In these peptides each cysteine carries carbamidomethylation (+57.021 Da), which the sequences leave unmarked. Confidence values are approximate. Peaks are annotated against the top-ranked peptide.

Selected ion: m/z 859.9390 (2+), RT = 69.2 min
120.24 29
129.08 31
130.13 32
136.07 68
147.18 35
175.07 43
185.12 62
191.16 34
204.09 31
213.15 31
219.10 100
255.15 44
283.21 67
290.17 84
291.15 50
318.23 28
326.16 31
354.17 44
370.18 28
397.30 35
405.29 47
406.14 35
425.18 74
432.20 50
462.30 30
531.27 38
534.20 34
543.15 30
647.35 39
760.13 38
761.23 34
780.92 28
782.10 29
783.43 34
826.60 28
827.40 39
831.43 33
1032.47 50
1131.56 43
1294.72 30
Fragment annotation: 147.18 [y1 +K], 204.09 [y2 +G], 432.20 [y4 +DL], 647.35 [y6 +TN], 831.43 [y8 +AL], 1032.47 [y10 +NS], 1131.56 [y11 +V], 1294.72 [y12 +Y], 283.21 [b4], 354.17 [b5 +A], 425.18 [b6 +A], 129.08 [y1-H2O], 255.15 [a4], 326.16 [a5], 136.07 [immonium Y]
Proposed sequence: GPGAAAYVNSALTNDLGK
Confidence in the match: high, 99%
Competing matches: none
PTMs: none
Theoretical neutral mass: 1717.8635 Da
Intensity explained: 40%
Backbone bonds with an ion: 10 of 17
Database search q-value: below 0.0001
Species: Mycolicibacterium smegmatis

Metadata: Organism(s): Mycolicibacterium smegmatis. Conditions of this sample: material: whole cells; medium: Middlebrook 7H9; time: mid-exponential phase (OD600 0.8); genotype: nagA deletion mutant. Protein cleavage by trypsin. Instrument | Orbitrap Fusion. The fragment scans are low resolution (about ±0.5 m/z).